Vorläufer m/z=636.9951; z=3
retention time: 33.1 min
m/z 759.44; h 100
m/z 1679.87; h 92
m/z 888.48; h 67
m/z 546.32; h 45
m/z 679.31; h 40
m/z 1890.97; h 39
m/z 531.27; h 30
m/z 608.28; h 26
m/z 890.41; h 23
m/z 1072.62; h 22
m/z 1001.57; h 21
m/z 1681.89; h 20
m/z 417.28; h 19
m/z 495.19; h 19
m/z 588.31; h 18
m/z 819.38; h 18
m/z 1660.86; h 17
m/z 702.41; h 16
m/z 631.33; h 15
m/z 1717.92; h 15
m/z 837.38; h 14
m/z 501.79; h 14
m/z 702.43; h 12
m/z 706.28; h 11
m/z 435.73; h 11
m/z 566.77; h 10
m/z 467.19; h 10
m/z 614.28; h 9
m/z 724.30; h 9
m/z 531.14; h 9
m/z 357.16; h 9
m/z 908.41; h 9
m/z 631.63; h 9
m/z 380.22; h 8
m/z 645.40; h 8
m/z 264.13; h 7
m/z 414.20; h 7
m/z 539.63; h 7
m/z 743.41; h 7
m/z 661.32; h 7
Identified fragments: y(4) 417.28; y(5) 546.32; y(6) 645.40; y(7) 702.41; y(8) 759.44; y(8)++ 380.22; y(9) 888.48; y(10) 1001.57; y(11) 1072.62; y(16) 1679.87; b(7) 724.30; b(8) 837.38; b(9) 908.41; y(9)-H2O++ 435.73; b(7)-H2O 706.28; b(8)-H2O 819.38; b(9)-H2O 890.41; parent-NH3+++ 631.33; int(PM(ox)SY) 495.19; int(PM(ox)SYL) 608.28
Best match: AGTPM(ox)SYLALEGGVEAAKK (99%)
Elemental formula: C83H137N21O28S | Calculated monoisotopic mass: 1907.9663 Da | Error: -1.5 ppm | Protein match: Autotransporter protein (CCNA_00290, A0A0H3C5K7) | Organism: Caulobacter vibrioides | Observed mass: 1907.963 Da

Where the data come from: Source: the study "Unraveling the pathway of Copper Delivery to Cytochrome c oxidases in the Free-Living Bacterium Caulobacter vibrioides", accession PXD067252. The sample was obtained from Caulobacter vibrioides NA1000. Sample conditions: strain: NA1000; material: whole cells. Proteins were digested with trypsin. Spectra from timsTOF Pro.